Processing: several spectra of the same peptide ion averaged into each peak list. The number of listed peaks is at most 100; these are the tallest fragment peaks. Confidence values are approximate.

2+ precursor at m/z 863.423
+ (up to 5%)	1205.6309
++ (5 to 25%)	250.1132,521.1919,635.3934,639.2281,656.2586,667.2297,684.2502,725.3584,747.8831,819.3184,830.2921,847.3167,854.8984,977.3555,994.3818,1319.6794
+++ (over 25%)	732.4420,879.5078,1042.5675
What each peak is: y5 at 635.39 | y6 +P at 732.44 | y7 +F at 879.51 | y8 +Y at 1042.57 | y9 +Y at 1205.63 | y10 +N at 1319.68 | b4 at 521.19 | b5 +Y at 684.25 | b6 +Y at 847.32 | b7 +F at 994.38 | b5-17 at 667.23 | b6-17 at 830.29 | b7-17 at 977.36 | a2 at 250.11 | a5 at 656.26 | a6 at 819.32 | precursor-17(2+) at 854.90
Ranking: {"NYENYYFPPLLHR": "very high"}
Modified residues: none
Elemental formula: C83H112N20O21
Calculated mass: 1724.8311 Da
Matched intensity: 92%
Order not shown by the fragments: N1-E3, P9-R13

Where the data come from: The biological material was derived from Zea mays. The experiment used CID for fragmentation.